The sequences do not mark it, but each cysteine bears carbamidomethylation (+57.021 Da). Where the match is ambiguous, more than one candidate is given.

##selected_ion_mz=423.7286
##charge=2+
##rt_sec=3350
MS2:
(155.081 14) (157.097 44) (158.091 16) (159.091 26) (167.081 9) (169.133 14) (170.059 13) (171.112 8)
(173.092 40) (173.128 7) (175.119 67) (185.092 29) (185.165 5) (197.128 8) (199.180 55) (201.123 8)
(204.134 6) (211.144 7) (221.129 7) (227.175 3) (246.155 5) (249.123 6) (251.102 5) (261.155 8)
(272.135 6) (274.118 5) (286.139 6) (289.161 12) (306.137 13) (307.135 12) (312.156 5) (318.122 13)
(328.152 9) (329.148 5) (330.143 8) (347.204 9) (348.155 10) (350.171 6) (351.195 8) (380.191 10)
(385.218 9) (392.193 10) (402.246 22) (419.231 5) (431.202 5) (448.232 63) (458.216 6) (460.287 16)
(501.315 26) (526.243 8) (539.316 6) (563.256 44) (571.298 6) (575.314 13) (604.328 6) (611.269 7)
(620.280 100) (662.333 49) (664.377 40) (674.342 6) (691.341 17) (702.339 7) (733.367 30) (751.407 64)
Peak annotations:
* 175.119 = y1 +R
* 448.232 = y3 +IC
* 563.256 = y4 +D
* 620.280 = y5 +G
* 733.367 = y6 +I
* 227.175 = b2 +II
* 158.091 = y1-NH3
* 318.122 = y2-NH3
* 431.202 = y3-NH3
* 199.180 = a2
* 286.139 = internal IGD
Candidates:
1. IIGDICR | 98%
Modifications: only the fixed ones; Elemental formula: C35H63N11O11S; Calculated monoisotopic mass: 845.4429 Da; Share of listed intensity explained: 36%; Bonds covered: 5 of 6; Residues the ladder does not order: I5-C6

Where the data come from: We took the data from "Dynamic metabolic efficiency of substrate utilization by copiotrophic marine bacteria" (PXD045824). Species in the dataset: Alteromonas macleodii and Ruegeria pomeroyi DSS-3. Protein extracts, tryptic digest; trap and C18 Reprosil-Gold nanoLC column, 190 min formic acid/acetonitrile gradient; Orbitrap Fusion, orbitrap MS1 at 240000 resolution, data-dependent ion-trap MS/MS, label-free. The sample: strain: DSS-3; material: cells; medium: acetate. Protease: trypsin. MS used: Orbitrap Fusion.